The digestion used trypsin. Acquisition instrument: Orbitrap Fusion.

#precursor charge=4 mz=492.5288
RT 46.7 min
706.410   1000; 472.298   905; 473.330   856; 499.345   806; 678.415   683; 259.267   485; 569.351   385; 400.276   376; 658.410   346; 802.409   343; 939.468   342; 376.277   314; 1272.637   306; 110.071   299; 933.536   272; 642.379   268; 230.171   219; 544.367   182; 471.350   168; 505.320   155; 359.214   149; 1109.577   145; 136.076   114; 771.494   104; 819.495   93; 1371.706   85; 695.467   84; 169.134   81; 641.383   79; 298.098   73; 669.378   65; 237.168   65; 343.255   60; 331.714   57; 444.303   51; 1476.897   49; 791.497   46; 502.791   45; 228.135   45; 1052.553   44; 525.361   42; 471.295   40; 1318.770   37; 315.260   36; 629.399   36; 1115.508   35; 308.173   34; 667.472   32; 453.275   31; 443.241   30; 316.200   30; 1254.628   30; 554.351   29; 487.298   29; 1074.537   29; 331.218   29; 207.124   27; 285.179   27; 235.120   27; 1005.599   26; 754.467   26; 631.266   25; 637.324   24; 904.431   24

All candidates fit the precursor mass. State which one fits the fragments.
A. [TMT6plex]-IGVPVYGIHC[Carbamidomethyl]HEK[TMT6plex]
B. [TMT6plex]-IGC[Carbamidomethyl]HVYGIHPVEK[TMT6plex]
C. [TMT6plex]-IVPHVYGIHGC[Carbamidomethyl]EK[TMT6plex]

(A)

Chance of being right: 99%
Identified fragments: 499.345 is b3; 400.276 is b2; 802.409 is y4; 939.468 is y5; 376.277 is y1; 1272.637 is y8; 110.071 is immonium H; 642.379 is y3; 230.171 is cleaved tag; 471.350 is a3; 505.320 is y2; 1109.577 is y7; 136.076 is immonium Y; 1371.706 is y9; 695.467 is b5; 343.255 is b1; 1052.553 is y6; 315.260 is a1; 308.173 is internal-GIH; 667.472 is a5; 1254.628 is y8-H2O
Looks chimeric with: [TMT6plex]-ELPHINAPK[TMT6plex] (3+, m/z 492.97): 472.298 is b2; 473.330 is y2; 544.367 is y3; 569.351 is b3; 658.410 is y4; 706.410 is b4; 771.494 is y5; 819.495 is b5; 933.536 is b6